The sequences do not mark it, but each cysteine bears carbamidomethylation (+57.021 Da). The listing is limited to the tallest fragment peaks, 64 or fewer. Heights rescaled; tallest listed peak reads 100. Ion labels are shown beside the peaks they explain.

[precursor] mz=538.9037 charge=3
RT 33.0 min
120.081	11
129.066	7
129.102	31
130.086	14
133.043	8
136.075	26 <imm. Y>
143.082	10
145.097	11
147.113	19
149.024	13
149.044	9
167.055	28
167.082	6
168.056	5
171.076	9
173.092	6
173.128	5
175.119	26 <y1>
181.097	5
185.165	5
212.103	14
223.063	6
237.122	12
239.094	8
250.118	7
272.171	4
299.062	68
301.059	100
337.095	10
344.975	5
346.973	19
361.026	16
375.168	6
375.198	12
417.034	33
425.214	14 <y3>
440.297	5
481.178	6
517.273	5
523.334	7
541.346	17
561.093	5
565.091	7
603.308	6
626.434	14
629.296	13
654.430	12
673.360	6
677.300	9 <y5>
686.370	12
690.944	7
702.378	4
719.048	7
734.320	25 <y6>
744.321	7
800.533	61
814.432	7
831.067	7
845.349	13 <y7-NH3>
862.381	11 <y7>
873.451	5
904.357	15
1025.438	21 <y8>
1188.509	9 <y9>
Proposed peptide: NTPNYYQGHDYSR (98%)
Modified residues: none | Chemical formula: C70H95N21O24 | Precursor error: +2.1 ppm | Matched intensity: 17% | Bond coverage: 7 of 12 | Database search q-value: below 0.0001 | Protein match: FFD domain-containing protein (A0A5K4F8M9) | Taxon: Schistosoma mansoni

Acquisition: The biological source of the sample is Schistosoma mansoni. The proteins had been digested by trypsin.